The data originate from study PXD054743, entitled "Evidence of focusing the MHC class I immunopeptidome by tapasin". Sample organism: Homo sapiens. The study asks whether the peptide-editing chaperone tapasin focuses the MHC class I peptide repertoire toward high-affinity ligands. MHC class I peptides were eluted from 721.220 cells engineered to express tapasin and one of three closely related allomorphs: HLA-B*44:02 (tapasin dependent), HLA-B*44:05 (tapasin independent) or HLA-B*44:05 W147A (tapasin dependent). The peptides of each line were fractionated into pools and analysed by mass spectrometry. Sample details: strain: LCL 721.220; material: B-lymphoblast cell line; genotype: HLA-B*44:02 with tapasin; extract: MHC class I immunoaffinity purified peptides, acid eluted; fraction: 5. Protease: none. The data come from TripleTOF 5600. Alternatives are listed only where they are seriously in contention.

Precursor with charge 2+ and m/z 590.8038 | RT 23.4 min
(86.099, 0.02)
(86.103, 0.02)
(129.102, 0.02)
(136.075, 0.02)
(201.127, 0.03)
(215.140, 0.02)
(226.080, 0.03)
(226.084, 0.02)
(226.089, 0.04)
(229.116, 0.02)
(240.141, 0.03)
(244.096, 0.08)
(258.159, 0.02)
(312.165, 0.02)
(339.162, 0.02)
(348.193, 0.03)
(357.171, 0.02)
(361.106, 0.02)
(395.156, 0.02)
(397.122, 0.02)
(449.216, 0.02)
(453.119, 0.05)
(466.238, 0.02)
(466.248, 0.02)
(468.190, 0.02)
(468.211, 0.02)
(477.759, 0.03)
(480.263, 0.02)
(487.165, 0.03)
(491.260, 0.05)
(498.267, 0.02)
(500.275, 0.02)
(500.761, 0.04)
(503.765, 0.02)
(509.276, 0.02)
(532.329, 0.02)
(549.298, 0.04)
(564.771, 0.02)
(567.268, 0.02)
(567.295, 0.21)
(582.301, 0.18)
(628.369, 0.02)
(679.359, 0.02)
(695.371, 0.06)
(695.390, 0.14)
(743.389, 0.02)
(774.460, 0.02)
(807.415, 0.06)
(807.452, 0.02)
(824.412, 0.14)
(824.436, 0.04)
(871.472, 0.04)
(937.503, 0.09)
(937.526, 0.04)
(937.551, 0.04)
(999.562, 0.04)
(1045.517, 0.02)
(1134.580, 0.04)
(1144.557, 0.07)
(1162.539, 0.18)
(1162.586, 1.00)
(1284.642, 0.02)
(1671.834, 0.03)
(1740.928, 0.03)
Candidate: QDLEKTRQY
Certainty: confident, 99%
Modifications: none
Chemical formula: C50H81N15O18
Calculated mass: 1179.5884 Da
Error: +3.9 ppm
Bonds covered: 7 of 8
From protein: Sperm-associated antigen 5 (SPAG5, Q96R06)
Location: 862-870
Fragment matches:
y3: 466.24
y4: 567.30
y5: 695.39
y5^2+: 348.19
y6: 824.44
y7: 937.50
b2: 244.10
b3: 357.17
b7: 871.47
b8^2+: 500.28
y3-17: 449.22
y6-17: 807.42
b2-18: 226.08
b3-18: 339.16
b4-18: 468.21
b8-18^2+: 491.26
p-17^2+: 582.30
imm. L/I: 86.10
imm. Y: 136.08